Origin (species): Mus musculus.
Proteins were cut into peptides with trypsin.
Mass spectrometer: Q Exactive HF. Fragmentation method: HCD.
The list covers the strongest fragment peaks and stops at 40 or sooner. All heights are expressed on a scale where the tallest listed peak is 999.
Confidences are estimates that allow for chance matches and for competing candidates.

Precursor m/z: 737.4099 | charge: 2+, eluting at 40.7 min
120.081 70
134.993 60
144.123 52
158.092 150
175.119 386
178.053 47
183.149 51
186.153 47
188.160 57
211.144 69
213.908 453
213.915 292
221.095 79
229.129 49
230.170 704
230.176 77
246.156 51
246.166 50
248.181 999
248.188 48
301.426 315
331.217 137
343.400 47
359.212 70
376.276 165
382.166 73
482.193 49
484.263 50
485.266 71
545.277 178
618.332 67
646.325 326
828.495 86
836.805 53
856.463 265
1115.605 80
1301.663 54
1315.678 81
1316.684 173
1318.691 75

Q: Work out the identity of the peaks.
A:
175.119: y1
246.156: y2
828.495: y8
1115.605: y11
359.212: b1
545.277: b3
646.325: b4
856.463: b6
158.092: y1-17
229.129: y2-17
331.217: a1
618.332: a4
230.170: whole tag

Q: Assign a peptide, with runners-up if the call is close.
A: (+229.16)-EGETPLLTASAR [firm]

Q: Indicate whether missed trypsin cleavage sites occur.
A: Missed cleavages: none.

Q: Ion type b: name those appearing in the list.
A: b1, b3, b4 and b6.

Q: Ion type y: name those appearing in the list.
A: y1, y2, y8 and y11.